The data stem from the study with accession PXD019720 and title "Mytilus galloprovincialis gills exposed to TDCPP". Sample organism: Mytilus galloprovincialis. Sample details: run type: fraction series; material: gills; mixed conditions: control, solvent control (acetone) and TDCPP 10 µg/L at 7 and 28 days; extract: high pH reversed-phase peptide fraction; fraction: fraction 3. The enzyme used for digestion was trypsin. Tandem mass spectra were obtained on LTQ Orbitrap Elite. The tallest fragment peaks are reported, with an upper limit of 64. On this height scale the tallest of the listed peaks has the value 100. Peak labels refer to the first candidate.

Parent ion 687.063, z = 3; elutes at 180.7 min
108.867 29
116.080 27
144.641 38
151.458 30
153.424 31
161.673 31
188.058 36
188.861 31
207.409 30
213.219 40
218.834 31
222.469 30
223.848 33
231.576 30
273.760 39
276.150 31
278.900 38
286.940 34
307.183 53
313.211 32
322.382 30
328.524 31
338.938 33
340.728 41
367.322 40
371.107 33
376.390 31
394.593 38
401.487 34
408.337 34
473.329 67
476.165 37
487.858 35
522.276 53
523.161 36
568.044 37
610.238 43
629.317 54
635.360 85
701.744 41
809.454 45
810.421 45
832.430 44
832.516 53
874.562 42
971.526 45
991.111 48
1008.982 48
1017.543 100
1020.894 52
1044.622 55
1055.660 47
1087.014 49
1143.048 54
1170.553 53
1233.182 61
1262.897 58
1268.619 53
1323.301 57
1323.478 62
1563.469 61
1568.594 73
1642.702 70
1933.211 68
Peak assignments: y2 +PK[TMT6plex] 473.33, b2 +[TMT6plex]-YE 522.28, b3 +I 635.36, b7 1017.54
Candidates:
1. [TMT6plex]-YEIPIGDVLVEEPK[TMT6plex] (0.90)
Monoisotopic mass: 2058.1655 Da
Cleavages seen: 4 of 13
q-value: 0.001
Organism: Mytilus galloprovincialis
Precursor neutral mass: 2058.167 Da
Residues the ladder does not order: Y1-E2, P4-D7, V8-E12, P13-K14